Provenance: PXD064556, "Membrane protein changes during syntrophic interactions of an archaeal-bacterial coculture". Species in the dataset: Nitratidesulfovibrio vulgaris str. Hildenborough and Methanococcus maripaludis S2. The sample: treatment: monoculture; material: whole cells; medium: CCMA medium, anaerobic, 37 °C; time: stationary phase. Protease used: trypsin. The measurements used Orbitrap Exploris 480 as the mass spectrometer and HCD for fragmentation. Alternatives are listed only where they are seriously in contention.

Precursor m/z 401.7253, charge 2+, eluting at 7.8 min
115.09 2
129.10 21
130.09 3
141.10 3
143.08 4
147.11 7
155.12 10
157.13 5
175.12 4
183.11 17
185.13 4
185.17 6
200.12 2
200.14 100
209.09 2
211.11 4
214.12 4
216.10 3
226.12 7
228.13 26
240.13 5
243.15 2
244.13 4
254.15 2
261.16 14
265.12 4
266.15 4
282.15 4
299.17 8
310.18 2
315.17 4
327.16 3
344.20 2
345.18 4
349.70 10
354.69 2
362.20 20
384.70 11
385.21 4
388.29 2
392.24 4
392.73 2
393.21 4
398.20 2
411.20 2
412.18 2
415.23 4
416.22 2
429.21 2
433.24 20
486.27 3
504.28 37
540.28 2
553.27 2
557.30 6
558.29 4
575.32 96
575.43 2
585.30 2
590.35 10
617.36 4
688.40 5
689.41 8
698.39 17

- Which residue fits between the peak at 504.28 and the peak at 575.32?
  A difference of 71.04 is observed; it matches alanine (A), residue mass 71.04.

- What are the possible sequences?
  NLAAATNK (99%)

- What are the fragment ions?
  147.11 -> y_1 | 261.16 -> y_2 | 362.20 -> y_3 | 433.24 -> y_4 | 504.28 -> y_5 | 575.32 -> y_6 | 688.40 -> y_7 | 228.13 -> b_2 | 299.17 -> b_3 | 129.10 -> y_1-H2O | 130.09 -> y_1-NH3 | 243.15 -> y_2-H2O | 244.13 -> y_2-NH3 | 344.20 -> y_3-H2O | 345.18 -> y_3-NH3 | 415.23 -> y_4-H2O | 486.27 -> y_5-H2O | 557.30 -> y_6-H2O | 558.29 -> y_6-NH3 | 211.11 -> b_2-NH3 | 282.15 -> b_3-NH3 | 200.14 -> a_2 | 393.21 -> precursor-NH3^2 | 115.09 -> internal-AA-CO | 143.08 -> internal-AA | 157.13 -> internal-LA-CO | 185.13 -> internal-LA | 214.12 -> internal-AAA | 216.10 -> internal-TN | 315.17 -> internal-AAAT